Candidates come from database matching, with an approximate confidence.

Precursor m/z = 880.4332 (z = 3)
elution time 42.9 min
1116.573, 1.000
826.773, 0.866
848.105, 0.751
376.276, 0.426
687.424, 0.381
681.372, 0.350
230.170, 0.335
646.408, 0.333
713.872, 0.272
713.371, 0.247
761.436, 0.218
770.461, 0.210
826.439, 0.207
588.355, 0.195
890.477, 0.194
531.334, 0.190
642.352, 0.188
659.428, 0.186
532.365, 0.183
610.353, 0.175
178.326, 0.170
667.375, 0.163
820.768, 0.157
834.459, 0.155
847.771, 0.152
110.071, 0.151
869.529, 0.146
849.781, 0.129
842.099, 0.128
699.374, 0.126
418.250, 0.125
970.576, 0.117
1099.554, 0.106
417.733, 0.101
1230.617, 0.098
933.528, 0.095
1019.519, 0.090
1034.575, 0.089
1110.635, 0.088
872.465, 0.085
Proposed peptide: [TMT6plex]-STIGVM[Oxidation]VTAS[Phospho]HNPEEDNGVK[TMT6plex]
How sure: 95%
Mods: a TMT 6/10/11-plex tag on the N-terminus, oxidation on M6, phosphorylation on S10 and a TMT 6/10/11-plex tag on K20
Chemical formula: C102[13C]8H182N27[15N]2O41PS
Calculated monoisotopic mass: 2638.2715 Da
Share of listed intensity explained: 62%
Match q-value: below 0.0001
Residues the ladder does not order: S1-T2, A9-H11, G18-V19
Labelled peaks:
110.071	imm H
230.170	intact tag
376.276	y1+
418.250	b2+
531.334	b3+
532.365	y3+
588.355	b4+
646.408	y4+
659.428	a5+
687.424	b5+
713.371	b12-H3PO4++
713.872	b12-H3PO4++ isotope
761.436	y5+
770.461	b6-CH4SO+
834.459	b6+
847.771	prec-H3PO4+++
869.529	b7-CH4SO+
872.465	y6-H2O+
890.477	y6+
933.528	b7+
970.576	b8-CH4SO+
1019.519	y7+
1034.575	b8+
1099.554	y8-NH3+
1116.573	y8+
1230.617	y9+

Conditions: The sample was prepared from Mus musculus. Sample details: strain: C57BL/6J; material: quadriceps muscle; extract: TiO2 phosphopeptide enrichment (acetyl-lysine flow-through); sex: male; mixed groups: young, aged, aged + Corylin, pooled reference. Enzymatic digestion was performed using trypsin. Source instrument: Orbitrap Fusion Lumos.